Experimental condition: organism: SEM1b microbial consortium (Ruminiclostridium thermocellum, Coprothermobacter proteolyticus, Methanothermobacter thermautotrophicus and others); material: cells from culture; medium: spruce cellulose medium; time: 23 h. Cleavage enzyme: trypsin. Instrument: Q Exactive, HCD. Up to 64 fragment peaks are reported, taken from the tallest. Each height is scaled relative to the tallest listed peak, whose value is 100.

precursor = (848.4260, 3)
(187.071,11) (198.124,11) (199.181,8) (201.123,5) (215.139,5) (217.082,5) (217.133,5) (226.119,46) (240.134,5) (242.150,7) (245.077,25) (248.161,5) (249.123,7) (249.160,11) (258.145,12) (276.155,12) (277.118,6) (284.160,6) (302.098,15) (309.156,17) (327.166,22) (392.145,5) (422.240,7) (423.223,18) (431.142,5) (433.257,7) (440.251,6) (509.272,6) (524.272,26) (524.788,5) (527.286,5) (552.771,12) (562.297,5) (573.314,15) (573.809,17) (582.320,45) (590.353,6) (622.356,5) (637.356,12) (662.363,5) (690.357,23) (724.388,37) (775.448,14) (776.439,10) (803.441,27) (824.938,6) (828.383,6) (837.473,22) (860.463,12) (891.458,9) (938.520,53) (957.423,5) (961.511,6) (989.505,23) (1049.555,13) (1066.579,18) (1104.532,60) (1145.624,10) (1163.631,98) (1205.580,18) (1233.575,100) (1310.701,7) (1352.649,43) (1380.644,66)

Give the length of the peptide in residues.
It contains 21 residues.

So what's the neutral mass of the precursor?
Neutral mass: 2542.256 Da; formula: (m/z − 1.00728) × 3.

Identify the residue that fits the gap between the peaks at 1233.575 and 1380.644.
The distance between the peaks is 147.069, which fits the residue mass of phenylalanine (F), 147.068.

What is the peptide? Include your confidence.
YLREQIGEDEFPQTLSLTFEK
Assignment confidence: 0.99

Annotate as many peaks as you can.
internal-GE at 187.071; internal-PQ-CO at 198.124; internal-LS at 201.123; internal-TL at 215.139; internal-ED-CO at 217.082; b3++ at 217.133; internal-PQ at 226.119; internal-QI at 242.150; internal-ED at 245.077; internal-TF at 249.123; a2 at 249.160; y2-H2O at 258.145; y2 at 276.155; internal-EF at 277.118; internal-GED at 302.098; internal-PQT-H2O at 309.156; internal-PQT at 327.166; internal-DEF at 392.145; y3 at 423.223; internal-GEDE at 431.142; b3 at 433.257; internal-PQTL at 440.251; y4 at 524.272; y9-H2O++ at 524.788; internal-PQTLS at 527.286; b9++ at 552.771; b4 at 562.297; y10-H2O++ at 573.314; y10-NH3++ at 573.809; y10++ at 582.320; y5 at 637.356; a5 at 662.363; b5 at 690.357; y6 at 724.388; a6 at 775.448; b6 at 803.441; y7 at 837.473; b7 at 860.463; y8 at 938.520; a8 at 961.511; b8 at 989.505; y9-NH3 at 1049.555; y9 at 1066.579; b9 at 1104.532; y10-H2O at 1145.624; y10 at 1163.631; a10 at 1205.580; b10 at 1233.575; y11 at 1310.701; a11 at 1352.649; b11 at 1380.644

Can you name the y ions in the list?
y2, y3, y4, y5, y6, y7, y8, y9, y10 and y11.

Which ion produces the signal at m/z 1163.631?
That's y10 at m/z 1163.631, in other words the last 10 residues (PQTLSLTFEK), charge 1+.